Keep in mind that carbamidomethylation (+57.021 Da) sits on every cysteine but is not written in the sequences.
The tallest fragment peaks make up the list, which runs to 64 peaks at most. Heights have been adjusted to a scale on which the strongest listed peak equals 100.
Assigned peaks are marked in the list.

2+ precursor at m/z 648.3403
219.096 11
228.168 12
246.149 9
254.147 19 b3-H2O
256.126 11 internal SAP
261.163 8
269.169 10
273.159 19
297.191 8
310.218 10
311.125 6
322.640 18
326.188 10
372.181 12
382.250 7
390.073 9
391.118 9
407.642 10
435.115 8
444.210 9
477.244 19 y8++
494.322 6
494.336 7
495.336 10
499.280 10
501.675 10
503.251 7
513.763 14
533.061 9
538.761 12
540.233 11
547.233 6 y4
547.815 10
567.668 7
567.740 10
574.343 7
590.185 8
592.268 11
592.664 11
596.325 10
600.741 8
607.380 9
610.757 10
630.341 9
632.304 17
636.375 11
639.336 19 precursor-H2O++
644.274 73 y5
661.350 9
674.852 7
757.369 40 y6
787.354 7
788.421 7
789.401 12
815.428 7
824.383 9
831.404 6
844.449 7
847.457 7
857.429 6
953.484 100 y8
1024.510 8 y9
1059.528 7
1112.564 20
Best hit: ALSAPVLPPDCR (90%)
Precursor error: -3.3 ppm | Cleavages seen: 5 of 11 | From protein: NlpC/P60 family protein (CCNA_03031, A0A0H3CC60) | Taxon: Caulobacter vibrioides | Measured neutral mass: 1294.666 Da | Order not shown by the fragments: A1-S3, P5-V6, P9-R12

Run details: The sample is from Caulobacter vibrioides NA1000. Conditions of this sample: strain: NA1000; medium: PYE. Digestion protease: trypsin. The instrument in this experiment was timsTOF Pro.